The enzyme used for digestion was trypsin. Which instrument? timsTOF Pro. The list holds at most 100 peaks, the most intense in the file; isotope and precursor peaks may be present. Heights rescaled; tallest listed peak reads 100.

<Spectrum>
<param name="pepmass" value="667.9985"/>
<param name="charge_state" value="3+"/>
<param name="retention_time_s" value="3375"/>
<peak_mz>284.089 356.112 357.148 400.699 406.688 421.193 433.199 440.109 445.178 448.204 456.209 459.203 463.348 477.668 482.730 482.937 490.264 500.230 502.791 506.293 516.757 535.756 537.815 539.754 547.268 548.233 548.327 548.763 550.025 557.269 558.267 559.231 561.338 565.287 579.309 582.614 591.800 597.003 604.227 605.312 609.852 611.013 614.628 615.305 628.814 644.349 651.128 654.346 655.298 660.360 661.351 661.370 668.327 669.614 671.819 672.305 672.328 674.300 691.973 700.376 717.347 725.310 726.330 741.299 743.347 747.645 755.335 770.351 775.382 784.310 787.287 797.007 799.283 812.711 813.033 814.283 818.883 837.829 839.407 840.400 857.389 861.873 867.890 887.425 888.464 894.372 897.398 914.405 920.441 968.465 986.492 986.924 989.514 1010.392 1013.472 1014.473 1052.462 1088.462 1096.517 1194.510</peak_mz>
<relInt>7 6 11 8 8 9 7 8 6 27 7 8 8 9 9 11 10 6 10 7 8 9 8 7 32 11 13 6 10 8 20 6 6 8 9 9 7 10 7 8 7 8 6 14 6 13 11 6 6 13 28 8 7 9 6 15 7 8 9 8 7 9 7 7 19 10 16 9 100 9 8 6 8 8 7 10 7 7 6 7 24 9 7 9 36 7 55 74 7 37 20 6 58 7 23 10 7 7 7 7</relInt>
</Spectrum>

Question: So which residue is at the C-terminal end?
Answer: K (lysine).

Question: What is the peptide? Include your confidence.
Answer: SGIYHGGANGVTLDLVEGDK
How sure: 0.99

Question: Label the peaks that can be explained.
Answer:
448.204  y4
547.268  y5
548.763  b12-H2O++
558.267  b5
605.312  b13-H2O++
660.360  y6
661.370  y6 13C
671.819  b14++
672.305  b7
743.347  b8
775.382  y7
857.389  b9
888.464  y8
914.405  b10
989.514  y9
1013.472  b11
1014.473  b11 13C
1096.517  b12-H2O